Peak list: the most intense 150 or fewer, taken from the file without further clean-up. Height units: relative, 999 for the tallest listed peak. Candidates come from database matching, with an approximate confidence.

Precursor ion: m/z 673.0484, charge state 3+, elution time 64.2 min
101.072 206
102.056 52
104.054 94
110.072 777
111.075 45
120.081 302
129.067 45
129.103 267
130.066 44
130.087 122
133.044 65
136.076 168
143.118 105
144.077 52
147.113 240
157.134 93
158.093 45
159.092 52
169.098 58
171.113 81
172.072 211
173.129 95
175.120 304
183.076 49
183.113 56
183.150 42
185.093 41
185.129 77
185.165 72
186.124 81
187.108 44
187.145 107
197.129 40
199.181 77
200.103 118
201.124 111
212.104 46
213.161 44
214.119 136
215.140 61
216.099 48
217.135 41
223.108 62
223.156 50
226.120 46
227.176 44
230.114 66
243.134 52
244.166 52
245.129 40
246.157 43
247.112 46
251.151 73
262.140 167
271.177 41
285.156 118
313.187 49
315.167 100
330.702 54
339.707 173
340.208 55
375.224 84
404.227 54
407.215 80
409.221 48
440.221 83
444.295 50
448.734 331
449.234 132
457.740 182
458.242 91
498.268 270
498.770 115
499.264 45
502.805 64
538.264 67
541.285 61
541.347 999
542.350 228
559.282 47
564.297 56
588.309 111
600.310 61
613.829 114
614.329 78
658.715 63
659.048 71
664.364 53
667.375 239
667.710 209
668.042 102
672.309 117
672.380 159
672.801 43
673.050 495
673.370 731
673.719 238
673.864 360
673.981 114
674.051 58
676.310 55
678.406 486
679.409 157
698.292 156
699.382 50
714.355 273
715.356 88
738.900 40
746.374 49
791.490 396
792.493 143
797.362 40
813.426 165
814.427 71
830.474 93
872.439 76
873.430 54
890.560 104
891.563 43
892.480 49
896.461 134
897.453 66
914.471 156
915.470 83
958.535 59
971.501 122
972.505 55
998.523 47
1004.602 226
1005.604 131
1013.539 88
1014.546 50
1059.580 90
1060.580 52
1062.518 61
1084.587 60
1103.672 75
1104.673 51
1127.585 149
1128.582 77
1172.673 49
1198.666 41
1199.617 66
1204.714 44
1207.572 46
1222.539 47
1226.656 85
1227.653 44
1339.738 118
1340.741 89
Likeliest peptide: [+43.0058]-RLEGTNVTVNVLHPGIVR
How sure: 99%
Runners-up: none found
Molecular formula: C87H149N29O26
Precursor mass error: +0.3 ppm
Intensity explained: 58%
Bonds covered: 12 of 17
Organism: Homo sapiens
Observed mass: 2016.123 Da
Order not shown by the fragments: R1-G4, G15-V17
Matched peaks:
y_5: 541.35
imm(H): 110.07
prec+++: 673.05
y_6: 678.41
y_7: 791.49
b_8-H2O++: 448.73
y_1: 175.12
b_6: 714.36
b_9-H2O++: 498.27
prec-NH3+++: 667.38
y_5 isotope: 542.35
y_9: 1004.60
prec-NH3+++ isotope: 667.71
b_8++: 457.74
y_6++: 339.71
b_7: 813.43
y_6 isotope: 679.41
b_8: 914.47
b_10: 1127.59
y_7 isotope: 792.49
internal NV: 214.12
b_8-H2O: 896.46
b_8-H2O++ isotope: 449.23
y_9 isotope: 1005.60
b_12: 1339.74
b_9-H2O++ isotope: 498.77
b_11++: 613.83
internal VT: 201.12
internal GI-CO: 143.12
y_8: 890.56
prec-NH3+++ 2nd isotope: 668.04
internal TNV: 315.17
internal VT-CO: 173.13
b_8++ isotope: 458.24
b_12 isotope: 1340.74
b_6 isotope: 715.36
b_9: 1013.54
b_11: 1226.66
b_8 isotope: 915.47
internal NV-CO: 186.12
internal GI: 171.11
b_7++: 407.22
b_11++ isotope: 614.33
b_10 isotope: 1128.58
y_10: 1103.67
internal LH: 251.15
internal VL-CO: 185.17
b_7 isotope: 814.43
b_8-NH3: 897.45
y_9++: 502.81
b_5: 600.31
internal LE-CO: 215.14
internal VT-H2O: 183.11
b_10++: 564.30
y_6++ isotope: 340.21
internal LE: 243.13
imm(E): 102.06
y_10 isotope: 1104.67
internal LH-CO: 223.16
b_9 isotope: 1014.55
y_4: 444.30
internal VNV: 313.19
internal TN: 216.10
imm(H) isotope: 111.08
b_4: 499.26
y_1-NH3: 158.09
y_11: 1204.71
internal VL: 213.16
b_11 isotope: 1227.65
y_8 isotope: 891.56
y_5++: 271.18
b_13++: 738.90

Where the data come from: The material is from Homo sapiens. The sample: material: bladder tissue; method: LC-MS/MS, Q Exactive HF. Protease: trypsin. How were the ions fragmented? By HCD.